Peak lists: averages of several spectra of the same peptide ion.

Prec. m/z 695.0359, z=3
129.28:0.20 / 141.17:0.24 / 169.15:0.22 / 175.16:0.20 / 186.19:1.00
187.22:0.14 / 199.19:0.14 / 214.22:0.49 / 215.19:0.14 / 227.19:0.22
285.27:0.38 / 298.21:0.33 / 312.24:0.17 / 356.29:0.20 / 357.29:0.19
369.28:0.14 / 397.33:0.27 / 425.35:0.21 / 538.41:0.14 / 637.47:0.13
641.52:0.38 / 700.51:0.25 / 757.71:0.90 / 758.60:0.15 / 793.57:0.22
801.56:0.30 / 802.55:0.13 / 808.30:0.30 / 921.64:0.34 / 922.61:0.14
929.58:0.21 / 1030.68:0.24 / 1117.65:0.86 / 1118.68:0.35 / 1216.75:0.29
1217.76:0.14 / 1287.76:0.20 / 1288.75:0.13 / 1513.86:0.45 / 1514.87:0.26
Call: NVAALTPEAVSTQTGAFLHR
Chance of being right: 99%
Close rivals: none found
Theoretical neutral mass: 2082.0858 Da
Explained intensity: 67%
Bond coverage: 15 of 19
Residues the ladder does not order: N1-V2, P7-E8, G15-F17
Interpreted peaks: 186.19 a2 | 757.71 y14(2+) | 1117.65 y10 | 214.22 b2 | 1513.86 y14 | 285.27 b3 | 1118.68 y10 M+1 | 801.56 y7 | 808.30 y15(2+) | 1216.75 y11 | 1514.87 y14 M+1 | 700.51 y6 | 1030.68 y9 | 425.35 y3 | 929.58 y8 | 175.16 y1 | 356.29 b4 | 1287.76 y12 | 312.24 y2 | 1217.76 y11 M+1 | 1288.75 y12 M+1 | 802.55 y7 M+1

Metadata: The biological material was derived from Zea mays. Fragmentation technique: HCD. Fragment m/z values are accurate only to about 0.5.